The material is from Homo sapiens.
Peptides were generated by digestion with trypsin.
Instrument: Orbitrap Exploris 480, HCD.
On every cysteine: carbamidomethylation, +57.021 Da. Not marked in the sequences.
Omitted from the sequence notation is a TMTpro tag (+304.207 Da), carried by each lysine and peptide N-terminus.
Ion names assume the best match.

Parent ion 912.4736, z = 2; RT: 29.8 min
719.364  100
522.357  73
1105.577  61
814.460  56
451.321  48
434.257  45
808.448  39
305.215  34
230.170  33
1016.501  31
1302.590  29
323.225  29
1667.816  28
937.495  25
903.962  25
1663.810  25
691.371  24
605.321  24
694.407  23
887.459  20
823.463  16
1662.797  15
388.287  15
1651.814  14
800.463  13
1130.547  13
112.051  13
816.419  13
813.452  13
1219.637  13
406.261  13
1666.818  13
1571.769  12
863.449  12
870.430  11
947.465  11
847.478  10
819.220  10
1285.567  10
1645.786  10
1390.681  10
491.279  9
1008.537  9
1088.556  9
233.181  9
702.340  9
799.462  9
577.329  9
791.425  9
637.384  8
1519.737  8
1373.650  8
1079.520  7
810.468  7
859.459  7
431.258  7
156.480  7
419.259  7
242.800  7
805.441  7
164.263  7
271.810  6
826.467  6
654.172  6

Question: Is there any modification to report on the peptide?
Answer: No, there is none to report.

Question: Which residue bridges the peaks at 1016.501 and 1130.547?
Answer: The residue matching the gap of 114.046 is asparagine (N), residue mass 114.043.

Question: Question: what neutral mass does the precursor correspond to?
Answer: It comes to 1822.933 Da, via (m/z − 1.00728) × 2.

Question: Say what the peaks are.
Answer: 451.321 [y1], 522.357 [y2], 637.384 [y3], 694.407 [y4], 808.448 [y5], 937.495 [y6], 1008.537 [y7], 1105.577 [y8], 1219.637 [y9], 1390.681 [y11], 434.257 [b1], 491.279 [b2], 605.321 [b3], 719.364 [b4], 816.419 [b5], 887.459 [b6], 1016.501 [b7], 1130.547 [b8], 1302.590 [b10], 791.425 [y5-17], 1088.556 [y8-17], 702.340 [b4-17], 870.430 [b6-17], 1285.567 [b10-17], 406.261 [a1], 577.329 [a3], 691.371 [a4], 859.459 [a6], 903.962 [precursor-17(2+)], 305.215 [cleaved tag]

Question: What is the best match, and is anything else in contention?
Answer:
* EGNNPAENGDAK | 99%